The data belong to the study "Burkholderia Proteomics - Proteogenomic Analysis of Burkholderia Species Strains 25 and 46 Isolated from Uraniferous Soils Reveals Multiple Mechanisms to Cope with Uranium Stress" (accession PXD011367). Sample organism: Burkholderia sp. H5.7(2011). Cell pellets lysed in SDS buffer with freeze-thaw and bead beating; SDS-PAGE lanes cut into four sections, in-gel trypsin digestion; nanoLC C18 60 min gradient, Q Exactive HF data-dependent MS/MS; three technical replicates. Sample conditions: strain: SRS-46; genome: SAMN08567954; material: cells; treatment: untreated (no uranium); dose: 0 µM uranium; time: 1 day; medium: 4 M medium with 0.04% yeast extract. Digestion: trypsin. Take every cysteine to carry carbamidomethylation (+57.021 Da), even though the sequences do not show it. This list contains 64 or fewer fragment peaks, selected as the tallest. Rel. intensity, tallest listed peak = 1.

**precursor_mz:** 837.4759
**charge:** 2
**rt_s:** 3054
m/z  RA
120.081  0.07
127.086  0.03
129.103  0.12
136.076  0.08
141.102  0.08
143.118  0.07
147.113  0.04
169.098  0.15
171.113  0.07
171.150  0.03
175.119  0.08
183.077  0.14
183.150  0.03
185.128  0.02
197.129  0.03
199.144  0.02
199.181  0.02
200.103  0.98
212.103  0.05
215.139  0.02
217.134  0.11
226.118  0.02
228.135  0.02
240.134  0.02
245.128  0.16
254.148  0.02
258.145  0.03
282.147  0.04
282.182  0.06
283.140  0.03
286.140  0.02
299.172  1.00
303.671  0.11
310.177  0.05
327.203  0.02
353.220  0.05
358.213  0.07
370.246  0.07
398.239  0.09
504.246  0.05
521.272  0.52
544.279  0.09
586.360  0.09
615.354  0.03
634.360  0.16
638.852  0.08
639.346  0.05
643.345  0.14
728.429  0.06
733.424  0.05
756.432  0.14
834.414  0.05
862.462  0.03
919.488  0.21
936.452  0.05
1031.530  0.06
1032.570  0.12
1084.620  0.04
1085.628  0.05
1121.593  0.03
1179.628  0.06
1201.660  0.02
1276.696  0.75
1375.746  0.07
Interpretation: AQVVPFIGEVLPNYK - very strong
Modified residues: none; Formula: C80H124N18O21; Error: +11.0 ppm; Cleavages seen: 12 of 14; Observed mass: 1672.937 Da; Order not fixed by the main ion series: A1-Q2, P12-N13
Identified fragments: 299.172 b3 | 200.103 b2 | 1276.696 y11 | 521.272 y4 | 919.488 y8 | 634.360 y5 | 245.128 int(PF) | 643.345 int(PFIGEV) | 183.077 b2-NH3 | 129.103 y1-H2O | 1032.570 y9 | 217.134 int(PF-CO) | 544.279 int(PFIGE) | 398.239 b4 | 136.076 imm Y | 638.852 y11++ | 143.118 int(IG-CO) | 1375.746 y12 | 358.213 int(PFI) | 171.113 int(IG) | 370.246 a4 | 120.081 imm F | 1179.628 y10 | 310.177 y2 | 733.424 y6 | 504.246 y4-NH3 | 212.103 int(PN) | 147.113 y1 | 282.147 b3-NH3 | 171.150 int(VV-CO) | 197.129 int(VP) | 862.462 y7 | 228.135 int(QV) | 286.140 int(GEV) | 199.144 int(VV) | 327.203 int(QVV)